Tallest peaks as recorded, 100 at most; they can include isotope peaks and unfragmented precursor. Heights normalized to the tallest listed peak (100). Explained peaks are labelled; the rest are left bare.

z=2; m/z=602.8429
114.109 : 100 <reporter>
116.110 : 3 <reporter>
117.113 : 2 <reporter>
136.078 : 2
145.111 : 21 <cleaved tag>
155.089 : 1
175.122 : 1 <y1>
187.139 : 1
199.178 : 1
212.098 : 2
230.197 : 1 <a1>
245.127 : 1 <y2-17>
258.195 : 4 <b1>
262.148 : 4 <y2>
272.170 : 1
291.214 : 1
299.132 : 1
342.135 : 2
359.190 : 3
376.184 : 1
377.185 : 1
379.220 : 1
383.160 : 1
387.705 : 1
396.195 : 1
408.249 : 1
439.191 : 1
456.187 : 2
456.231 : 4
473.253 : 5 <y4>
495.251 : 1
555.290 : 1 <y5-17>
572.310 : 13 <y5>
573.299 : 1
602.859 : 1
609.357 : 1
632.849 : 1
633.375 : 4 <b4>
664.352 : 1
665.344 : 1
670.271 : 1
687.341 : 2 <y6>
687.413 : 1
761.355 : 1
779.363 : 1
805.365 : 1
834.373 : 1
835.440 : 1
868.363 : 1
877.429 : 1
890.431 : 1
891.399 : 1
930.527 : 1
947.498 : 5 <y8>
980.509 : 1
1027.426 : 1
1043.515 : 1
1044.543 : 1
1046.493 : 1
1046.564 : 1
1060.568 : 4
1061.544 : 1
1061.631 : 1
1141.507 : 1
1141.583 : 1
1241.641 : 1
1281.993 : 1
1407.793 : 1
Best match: [iTRAQ4plex]-ILFDVPNSR, 99%
Modified residues: an iTRAQ 4-plex tag on the N-terminus
Chemical formula: C52[13C]3H89N14[15N]O15
Calculated monoisotopic mass: 1203.6734 Da
Intensity explained: 76%
Bonds covered: 6 of 8
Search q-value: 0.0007
Precursor neutral mass: 1203.671 Da
Order taken from the database: L2-F3, P6-N7

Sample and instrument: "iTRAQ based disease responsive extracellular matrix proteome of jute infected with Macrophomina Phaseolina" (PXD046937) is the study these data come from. This sample is of Corchorus olitorius origin. Experimental condition: run type: fraction series; material: seedling extracellular matrix; extract: CaCl2-extracted cell wall proteins; itraq mix: uninfected control (114), Macrophomina phaseolina infected 24 h (115), 48 h (116), 96 h (117); fraction: SCX fraction 2. Digestion enzyme: trypsin. What were the spectra measured on? TripleTOF 6600.